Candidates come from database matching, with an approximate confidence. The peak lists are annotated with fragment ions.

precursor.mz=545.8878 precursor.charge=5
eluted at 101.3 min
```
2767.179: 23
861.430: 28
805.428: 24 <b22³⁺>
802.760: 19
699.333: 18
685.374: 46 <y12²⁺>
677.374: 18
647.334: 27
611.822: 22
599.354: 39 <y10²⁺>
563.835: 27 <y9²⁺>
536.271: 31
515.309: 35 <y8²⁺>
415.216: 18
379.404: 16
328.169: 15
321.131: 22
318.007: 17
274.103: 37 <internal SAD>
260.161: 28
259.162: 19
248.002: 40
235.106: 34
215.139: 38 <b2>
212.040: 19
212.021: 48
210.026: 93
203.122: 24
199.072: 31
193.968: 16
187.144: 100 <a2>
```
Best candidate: LTSADMWRPNALGDAPPLRHTLHR
Confidence: fairly confident
Alternatives: nothing close
Elemental formula: C119H189N39O33S | Calculated mass: 2724.4031 Da | Intensity explained: 36% | Backbone bonds with an ion: 6 of 23 | Protein: Large ribosomal subunit protein mL46 N-terminal domain-containing protein (LtaPh_0600300, A0A640KA56) | Precursor neutral mass: 2724.403 Da | Stretches of unproven order: L1-T2, S3-L12, G13-D14, P17-L22, H23-R24

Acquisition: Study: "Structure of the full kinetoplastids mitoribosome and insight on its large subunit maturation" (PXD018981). The study's record names Leishmania tarentolae and Trypanosoma cruzi cruzi. Digestion protease: trypsin. Instrument of acquisition: Q Exactive.